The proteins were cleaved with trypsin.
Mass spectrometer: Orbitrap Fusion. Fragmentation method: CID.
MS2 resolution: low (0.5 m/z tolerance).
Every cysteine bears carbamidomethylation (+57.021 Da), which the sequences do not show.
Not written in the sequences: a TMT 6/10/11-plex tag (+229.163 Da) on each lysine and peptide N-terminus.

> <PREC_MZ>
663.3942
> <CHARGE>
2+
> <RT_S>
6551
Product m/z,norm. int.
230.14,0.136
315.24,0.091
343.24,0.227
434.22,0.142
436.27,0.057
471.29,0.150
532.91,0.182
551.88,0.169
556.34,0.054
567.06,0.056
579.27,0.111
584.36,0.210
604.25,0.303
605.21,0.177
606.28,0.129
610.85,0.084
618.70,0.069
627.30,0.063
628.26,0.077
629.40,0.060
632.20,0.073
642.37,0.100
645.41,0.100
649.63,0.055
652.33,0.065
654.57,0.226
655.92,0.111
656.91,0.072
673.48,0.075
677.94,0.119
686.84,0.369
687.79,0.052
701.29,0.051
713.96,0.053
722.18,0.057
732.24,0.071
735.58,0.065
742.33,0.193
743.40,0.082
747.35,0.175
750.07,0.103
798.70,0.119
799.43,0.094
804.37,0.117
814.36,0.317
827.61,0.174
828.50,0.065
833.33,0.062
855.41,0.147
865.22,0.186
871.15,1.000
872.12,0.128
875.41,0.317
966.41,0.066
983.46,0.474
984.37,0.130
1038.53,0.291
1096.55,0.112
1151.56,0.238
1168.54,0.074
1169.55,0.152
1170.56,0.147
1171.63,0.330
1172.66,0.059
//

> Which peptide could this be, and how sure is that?
#1 IQLYGAYLR (99%)

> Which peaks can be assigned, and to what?
579.27 = y5; 742.33 = y6 +Y; 855.41 = y7 +L; 983.46 = y8 +Q; 343.24 = b1 +I; 471.29 = b2 +Q; 584.36 = b3 +L; 747.35 = b4 +Y; 804.37 = b5 +G; 875.41 = b6 +A; 1038.53 = b7 +Y; 1151.56 = b8 +L; 434.22 = y3-NH3; 966.41 = y8-NH3; 315.24 = a1; 556.34 = a3; 654.57 = precursor-H2O^2; 743.40 = y6 isotope; 984.37 = y8 isotope

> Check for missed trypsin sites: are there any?
None present.

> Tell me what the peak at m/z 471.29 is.
That peak, m/z 471.29, is b2: the first 2 residues (IQ), charge 1+.

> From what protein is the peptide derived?
Seipin (BSCL2, Q96G97), residues 207 to 215.